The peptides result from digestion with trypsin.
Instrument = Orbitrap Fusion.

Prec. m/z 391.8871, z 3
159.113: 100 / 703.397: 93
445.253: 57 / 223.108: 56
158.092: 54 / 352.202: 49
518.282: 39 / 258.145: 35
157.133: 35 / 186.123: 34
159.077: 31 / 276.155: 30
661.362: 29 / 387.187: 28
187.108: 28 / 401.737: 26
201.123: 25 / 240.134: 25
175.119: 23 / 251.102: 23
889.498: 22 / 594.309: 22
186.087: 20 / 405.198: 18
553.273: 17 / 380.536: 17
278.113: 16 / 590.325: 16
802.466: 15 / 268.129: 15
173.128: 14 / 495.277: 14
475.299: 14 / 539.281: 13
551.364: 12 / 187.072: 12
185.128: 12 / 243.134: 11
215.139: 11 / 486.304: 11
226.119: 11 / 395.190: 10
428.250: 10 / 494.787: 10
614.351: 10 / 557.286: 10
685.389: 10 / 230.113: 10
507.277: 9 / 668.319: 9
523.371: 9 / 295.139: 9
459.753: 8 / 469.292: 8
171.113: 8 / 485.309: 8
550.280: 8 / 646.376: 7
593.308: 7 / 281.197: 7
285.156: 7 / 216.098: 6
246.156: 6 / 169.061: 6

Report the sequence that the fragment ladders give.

For the precursor at m/z 391.8871 in charge state 3+, the neutral mass is 1172.639 Da.

y series (read from the C-terminus; start 19.018, water plus a proton):
y2 276.155: +257.137 = possibly E + K, or R + T
y3 405.198: +129.043 = E
y4 518.282: +113.084 = L/I
y5 646.376: +128.094 = K
y6 703.397: +57.021 = G
y7 802.466: +99.069 = V
y8 889.498: +87.032 = S
MH+ - last y ion: 284.15 = possibly Q + R

For the b series, read from the N-terminus and start from a proton (1.007):
b2 186.087: +185.080 = possibly A + N, or G + Q
b3 285.156: +99.069 = V

These singly charged ions give only part of the sequence: <185.080>VSVGKLE<257.137>. L = Leu or Ile.

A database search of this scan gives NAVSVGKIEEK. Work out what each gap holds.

- NA: calculated 185.080, observed 185.080
- EK: calculated 257.138, observed 257.137
Peptide mass: 1172.640 Da (calculated).

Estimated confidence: firm
Labelled peaks: 159.113 internal VS-CO; 703.397 y6; 445.253 y8(2+); 158.092 a2; 352.202 y6(2+); 518.282 y4; 258.145 y2-H2O; 186.123 internal GK; 276.155 y2; 387.187 y3-H2O; 187.108 internal VS; 401.737 y7(2+); 889.498 y8; 186.087 b2; 405.198 y3; 802.466 y7; 268.129 b3-NH3; 243.134 internal IE; 215.139 internal IE-CO; 428.250 internal GKIE; 494.787 y9(2+); 685.389 y6-H2O; 171.113 internal AV; 646.376 y5; 285.156 b3; 169.061 b2-NH3